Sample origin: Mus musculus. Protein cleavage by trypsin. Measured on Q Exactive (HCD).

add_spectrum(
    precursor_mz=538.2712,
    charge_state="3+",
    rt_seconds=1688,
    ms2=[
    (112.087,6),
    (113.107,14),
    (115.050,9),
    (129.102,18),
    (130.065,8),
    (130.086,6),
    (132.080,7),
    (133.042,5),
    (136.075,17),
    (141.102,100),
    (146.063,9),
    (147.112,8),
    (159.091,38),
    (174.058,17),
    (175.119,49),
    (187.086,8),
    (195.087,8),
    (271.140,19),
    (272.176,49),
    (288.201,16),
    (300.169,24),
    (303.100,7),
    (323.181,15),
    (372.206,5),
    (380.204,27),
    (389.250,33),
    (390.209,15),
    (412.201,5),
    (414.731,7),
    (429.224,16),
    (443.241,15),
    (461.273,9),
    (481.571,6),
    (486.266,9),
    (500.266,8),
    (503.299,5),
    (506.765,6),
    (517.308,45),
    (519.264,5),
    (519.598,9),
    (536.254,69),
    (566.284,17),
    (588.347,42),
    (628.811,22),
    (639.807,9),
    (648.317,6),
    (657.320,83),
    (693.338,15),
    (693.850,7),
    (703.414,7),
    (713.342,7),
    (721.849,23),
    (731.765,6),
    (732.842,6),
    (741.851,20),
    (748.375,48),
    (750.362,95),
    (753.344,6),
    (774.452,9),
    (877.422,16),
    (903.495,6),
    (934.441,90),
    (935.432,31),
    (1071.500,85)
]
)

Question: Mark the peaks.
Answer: imm. R-NH3 at 112.087; imm. C(cam) at 133.042; imm. W at 159.091; y1 at 175.119; HG internal at 195.087; a2 at 272.176; y2 at 288.201; b2 at 300.169; K(gg)H internal at 380.204; y3 at 389.250; WK(gg) internal at 429.224; y4 at 517.308; y9++ at 536.254; WK(gg)H internal at 566.284; y5 at 588.347; y10-H2O++ at 648.317; y10++ at 657.320; y11-NH3++ at 741.851; y6 at 748.375; y11++ at 750.362; y7 at 877.422; y8 at 934.441; y9 at 1071.500

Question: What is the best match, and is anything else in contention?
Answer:
1. IWK(gg)HGEC(cam)AQTIR (confidence 0.99)

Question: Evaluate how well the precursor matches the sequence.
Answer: The m/z should be 538.2719 in theory, so the error is -1.4 ppm.